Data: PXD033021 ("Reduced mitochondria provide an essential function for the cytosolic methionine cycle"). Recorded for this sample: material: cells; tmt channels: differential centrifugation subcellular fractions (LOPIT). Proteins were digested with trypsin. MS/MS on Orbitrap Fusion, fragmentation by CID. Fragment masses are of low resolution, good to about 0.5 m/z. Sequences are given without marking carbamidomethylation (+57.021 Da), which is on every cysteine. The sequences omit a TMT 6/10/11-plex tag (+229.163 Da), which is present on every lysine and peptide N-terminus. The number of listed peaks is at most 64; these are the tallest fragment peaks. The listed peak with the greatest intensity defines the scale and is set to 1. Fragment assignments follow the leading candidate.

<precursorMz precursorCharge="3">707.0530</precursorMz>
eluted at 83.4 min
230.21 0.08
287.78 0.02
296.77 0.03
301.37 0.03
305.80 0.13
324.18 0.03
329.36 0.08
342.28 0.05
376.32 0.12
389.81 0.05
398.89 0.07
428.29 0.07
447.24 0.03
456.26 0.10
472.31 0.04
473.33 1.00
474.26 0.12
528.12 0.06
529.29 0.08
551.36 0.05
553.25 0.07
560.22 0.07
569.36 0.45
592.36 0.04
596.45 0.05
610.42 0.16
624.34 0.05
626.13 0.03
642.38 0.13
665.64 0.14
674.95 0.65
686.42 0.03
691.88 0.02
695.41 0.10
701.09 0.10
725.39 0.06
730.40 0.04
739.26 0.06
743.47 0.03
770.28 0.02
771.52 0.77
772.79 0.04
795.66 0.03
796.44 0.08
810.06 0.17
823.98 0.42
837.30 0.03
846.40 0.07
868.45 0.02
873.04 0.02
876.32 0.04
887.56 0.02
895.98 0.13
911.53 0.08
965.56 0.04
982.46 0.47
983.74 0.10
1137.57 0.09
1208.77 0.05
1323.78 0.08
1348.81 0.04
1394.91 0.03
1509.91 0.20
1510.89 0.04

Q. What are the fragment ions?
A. 376.32 = y1 +K | 473.33 = y2 +P | 610.42 = y3 +H | 305.80 = y3^2 | 725.39 = y4 +D | 796.44 = y5 +A | 398.89 = y5^2 | 911.53 = y6 +D | 1137.57 = y8 +PE | 569.36 = y8^2 | 1348.81 = y10 +PN | 674.95 = y10^2 | 846.40 = y13^2 +TLE | 895.98 = y14^2 +V | 329.36 = b1 +V | 428.29 = b2 +V | 529.29 = b3 +T | 642.38 = b4 +L | 771.52 = b5 +E | 868.45 = b6 +P | 982.46 = b7 +N | 1208.77 = b9 +PE | 1323.78 = b10 +D | 1394.91 = b11 +A | 1509.91 = b12 +D | 823.98 = b13^2 +H | 730.40 = y11-H2O^2 | 965.56 = b7-NH3 | 301.37 = a1 | 743.47 = a5 | 456.26 = y6^2 or y2-NH3 | 701.09 = prec-H2O^3 | 474.26 = y2+i | 1510.89 = b12+i

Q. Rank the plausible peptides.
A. VVTLEPNPEDADHPK
Confidence: near certain

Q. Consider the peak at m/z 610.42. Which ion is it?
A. The ion y3 gives the peak at m/z 610.42; it corresponds to the last 3 residues (HPK), charge 1+.

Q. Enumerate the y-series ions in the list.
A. y1, y2, y3, y4, y5, y6, y8, y10, y13 and y14.